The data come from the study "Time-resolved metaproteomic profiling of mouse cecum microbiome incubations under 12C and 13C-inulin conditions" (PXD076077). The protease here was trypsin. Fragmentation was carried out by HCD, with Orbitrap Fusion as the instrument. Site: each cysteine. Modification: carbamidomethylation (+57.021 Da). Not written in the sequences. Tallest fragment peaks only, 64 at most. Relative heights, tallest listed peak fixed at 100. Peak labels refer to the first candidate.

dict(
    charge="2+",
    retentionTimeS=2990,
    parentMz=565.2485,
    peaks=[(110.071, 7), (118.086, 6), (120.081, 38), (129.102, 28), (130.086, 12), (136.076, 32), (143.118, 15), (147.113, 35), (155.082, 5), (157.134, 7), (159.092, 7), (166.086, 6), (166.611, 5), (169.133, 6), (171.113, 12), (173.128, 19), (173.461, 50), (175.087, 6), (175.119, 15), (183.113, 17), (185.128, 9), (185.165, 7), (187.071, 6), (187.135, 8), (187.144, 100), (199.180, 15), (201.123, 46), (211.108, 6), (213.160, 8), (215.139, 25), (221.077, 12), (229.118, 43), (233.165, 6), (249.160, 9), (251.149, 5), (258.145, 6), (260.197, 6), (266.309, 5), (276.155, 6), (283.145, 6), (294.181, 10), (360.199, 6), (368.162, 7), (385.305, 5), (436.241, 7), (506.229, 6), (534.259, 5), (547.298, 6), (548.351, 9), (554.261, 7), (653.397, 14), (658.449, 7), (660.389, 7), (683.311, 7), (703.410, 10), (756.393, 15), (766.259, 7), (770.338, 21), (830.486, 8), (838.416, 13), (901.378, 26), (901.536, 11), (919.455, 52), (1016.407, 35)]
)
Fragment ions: a2 (201.123), b2 (229.118), Imm-F (120.081), y8 (1016.407), y1 (147.113), y1-H2O (129.102), y7 (901.378), y6 (770.338), y1-NH3 (130.086), y4 (554.261), y5 (683.311), b2-H2O (211.108), y2 (276.155), y2-H2O (258.145)
ID: IDMSEFMEK, 95%
Modifications: none
Precursor neutral mass: 1128.482 Da
Order taken from the database: F6-M7